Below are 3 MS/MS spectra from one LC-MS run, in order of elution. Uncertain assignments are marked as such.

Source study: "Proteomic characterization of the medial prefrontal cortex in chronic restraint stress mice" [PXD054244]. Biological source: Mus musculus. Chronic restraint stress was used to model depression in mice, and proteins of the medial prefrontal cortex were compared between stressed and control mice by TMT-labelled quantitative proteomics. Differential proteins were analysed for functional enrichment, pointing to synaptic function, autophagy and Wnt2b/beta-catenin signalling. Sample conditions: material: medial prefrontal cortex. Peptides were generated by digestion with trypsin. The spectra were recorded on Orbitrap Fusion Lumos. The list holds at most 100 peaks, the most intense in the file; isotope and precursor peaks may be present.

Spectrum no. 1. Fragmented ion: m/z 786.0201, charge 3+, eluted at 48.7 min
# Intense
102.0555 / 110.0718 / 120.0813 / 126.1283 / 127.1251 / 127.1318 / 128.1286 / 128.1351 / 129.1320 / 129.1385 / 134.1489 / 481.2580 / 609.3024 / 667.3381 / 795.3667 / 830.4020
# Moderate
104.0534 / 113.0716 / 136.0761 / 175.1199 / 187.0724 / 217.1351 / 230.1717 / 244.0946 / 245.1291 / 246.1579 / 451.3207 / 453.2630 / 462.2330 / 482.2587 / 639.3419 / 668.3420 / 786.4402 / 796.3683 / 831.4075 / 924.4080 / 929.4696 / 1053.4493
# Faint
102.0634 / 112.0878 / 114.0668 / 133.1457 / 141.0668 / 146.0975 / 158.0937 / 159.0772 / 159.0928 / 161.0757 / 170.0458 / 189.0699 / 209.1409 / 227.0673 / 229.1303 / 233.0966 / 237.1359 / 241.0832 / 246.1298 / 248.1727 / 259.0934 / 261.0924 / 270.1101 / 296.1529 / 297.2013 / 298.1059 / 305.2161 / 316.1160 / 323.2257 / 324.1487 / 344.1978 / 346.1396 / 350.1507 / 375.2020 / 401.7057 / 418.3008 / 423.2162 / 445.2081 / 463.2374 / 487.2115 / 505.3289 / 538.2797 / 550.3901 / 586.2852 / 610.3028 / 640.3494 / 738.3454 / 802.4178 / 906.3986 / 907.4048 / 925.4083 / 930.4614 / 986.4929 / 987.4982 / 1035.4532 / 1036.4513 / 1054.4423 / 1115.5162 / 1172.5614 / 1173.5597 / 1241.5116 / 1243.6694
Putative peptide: (+26)-AFVHWYVGEGMEEGEFSEAR [probable, 90%]
Monoisotopic mass: 2355.0266 Da; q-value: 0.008; Residues the ladder does not order: A1-F2
Annotated peaks: E immonium = 102.0555, M immonium = 104.0534, H immonium = 110.0718, R-NH3 immonium = 112.0878, F immonium = 120.0813, Y immonium = 136.0761, y1-NH3 = 158.0937, internal GE-CO = 159.0772, W immonium = 159.0928, internal GM-CO = 161.0757, y1 = 175.1199, internal GE = 187.0724, internal GM = 189.0699, internal VH-CO = 209.1409, a2 = 217.1351, y2-NH3 = 229.1303, internal ME-CO = 233.0966, internal VH = 237.1359, internal EE-H2O = 241.0832, internal GEG = 244.0946, b2 = 245.1291, b2 M+1 = 246.1298, y2 = 246.1579, internal EE = 259.0934, internal ME = 261.0924, y5-H2O^2 = 296.1529, internal EEG-H2O = 298.1059, internal EEG = 316.1160, internal HW = 324.1487, b3 = 344.1978, internal WY = 350.1507, y3 = 375.2020, internal VHW = 423.2162, y4-NH3 = 445.2081, a4 = 453.2630, y4 = 462.2330, y4 M+1 = 463.2374, b4 = 481.2580, b4 M+1 = 482.2587, internal HWY = 487.2115, y5 = 609.3024, y5 M+1 = 610.3028, a5 = 639.3419, a5 M+1 = 640.3494, b5 = 667.3381, b5 M+1 = 668.3420, y6 = 738.3454, y7 = 795.3667, y7 M+1 = 796.3683, b6 = 830.4020, b6 M+1 = 831.4075, y8-H2O = 906.3986, y8-H2O M+1 = 907.4048, y8 = 924.4080, y8 M+1 = 925.4083, b7 = 929.4696, b8 = 986.4929, b8 M+1 = 987.4982, y9-H2O = 1035.4532, y9-H2O M+1 = 1036.4513, y9 = 1053.4493, b10 = 1172.5614, b10 M+1 = 1173.5597, y11 = 1241.5116

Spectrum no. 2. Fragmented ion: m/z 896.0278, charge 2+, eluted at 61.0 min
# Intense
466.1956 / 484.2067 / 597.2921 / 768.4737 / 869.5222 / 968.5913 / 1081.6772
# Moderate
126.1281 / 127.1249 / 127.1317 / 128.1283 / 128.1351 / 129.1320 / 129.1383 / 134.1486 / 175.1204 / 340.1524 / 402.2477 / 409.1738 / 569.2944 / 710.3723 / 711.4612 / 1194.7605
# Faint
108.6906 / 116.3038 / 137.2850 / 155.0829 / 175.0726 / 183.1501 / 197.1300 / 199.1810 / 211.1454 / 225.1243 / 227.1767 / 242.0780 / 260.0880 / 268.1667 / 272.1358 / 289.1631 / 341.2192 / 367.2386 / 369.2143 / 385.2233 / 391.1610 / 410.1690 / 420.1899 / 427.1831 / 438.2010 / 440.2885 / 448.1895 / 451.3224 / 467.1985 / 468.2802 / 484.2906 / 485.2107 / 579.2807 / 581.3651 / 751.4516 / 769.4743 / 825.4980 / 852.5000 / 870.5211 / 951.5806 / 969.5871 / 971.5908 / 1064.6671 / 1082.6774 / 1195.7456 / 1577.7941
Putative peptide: Q(-nh3)LDSGLLLVTGPLVINR [favoured, 70%]
Annotated peaks: internal GP = 155.0829, y1 = 175.1204, internal PL-CO = 183.1501, a2 = 197.1300, internal LL-CO = 199.1810, internal PL = 211.1454, b2 = 225.1243, internal LL = 227.1767, internal DSG-H2O = 242.0780, internal DSG = 260.0880, internal GPL = 268.1667, y2-NH3 = 272.1358, y2 = 289.1631, b3 = 340.1524, internal GPLV = 367.2386, internal TGPL = 369.2143, y3-NH3 = 385.2233, y3 = 402.2477, b4-H2O = 409.1738, b4 = 427.1831, internal LVIN = 440.2885, b5-H2O = 466.1956, b5-H2O M+1 = 467.1985, b5 = 484.2067, y4-NH3 = 484.2906, b5 M+1 = 485.2107, a6 = 569.2944, b6-H2O = 579.2807, b6 = 597.2921, b7 = 710.3723, y6 = 711.4612, y7-NH3 = 751.4516, y7 = 768.4737, y7 M+1 = 769.4743, y8-NH3 = 852.5000, y8 = 869.5222, y8 M+1 = 870.5211, y9 = 968.5913, y9 M+1 = 969.5871, y10 = 1081.6772, y10 M+1 = 1082.6774, y11 = 1194.7605

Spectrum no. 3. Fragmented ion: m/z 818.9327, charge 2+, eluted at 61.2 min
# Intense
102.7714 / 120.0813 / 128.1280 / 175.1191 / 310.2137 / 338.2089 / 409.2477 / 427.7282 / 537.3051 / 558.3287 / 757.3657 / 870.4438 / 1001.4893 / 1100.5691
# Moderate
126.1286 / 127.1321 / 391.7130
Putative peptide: Q(-nh3)LIAQVMLYSQGFR [uncertain, 55%]; or QLIAQ(-nh3)VMLYSQGFR [outside chance, 15%]
Same sequence; the site is what is uncertain.
Annotated peaks (best match): F immonium = 120.0813, y1 = 175.1191, a3 = 310.2137, b3 = 338.2089, b4 = 409.2477, b5 = 537.3051, y6 = 757.3657, y7 = 870.4438, y8 = 1001.4893, y9 = 1100.5691